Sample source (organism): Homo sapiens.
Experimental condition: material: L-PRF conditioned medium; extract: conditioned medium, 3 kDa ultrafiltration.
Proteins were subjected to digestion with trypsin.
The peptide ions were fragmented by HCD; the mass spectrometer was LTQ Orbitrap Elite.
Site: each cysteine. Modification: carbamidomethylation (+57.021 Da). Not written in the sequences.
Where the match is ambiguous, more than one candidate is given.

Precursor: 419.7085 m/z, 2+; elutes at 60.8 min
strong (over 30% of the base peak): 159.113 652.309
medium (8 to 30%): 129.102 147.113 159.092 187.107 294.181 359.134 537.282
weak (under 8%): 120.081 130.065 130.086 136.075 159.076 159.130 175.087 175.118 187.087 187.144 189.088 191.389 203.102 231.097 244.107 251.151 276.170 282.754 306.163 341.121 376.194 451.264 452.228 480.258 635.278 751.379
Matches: {"SVDGWFK": "99%"}
Modifications: none
Monoisotopic mass: 837.4021 Da
Error: +0.4 ppm
Intensity explained: 86%
Backbone bonds with an ion: 6 of 6
Species: Homo sapiens
Order taken from the database: none
Assignments: F immonium (120.08), y1-H2O (129.10), y1-NH3 (130.09), y1 (147.11), W immonium (159.09), a2 (159.11), b2 (187.11), internal GW (244.11), y2-H2O (276.17), y2 (294.18), internal DGW (359.13), y6^2 (376.19), y3 (480.26), y4 (537.28), y5-NH3 (635.28), y5 (652.31), y6 (751.38)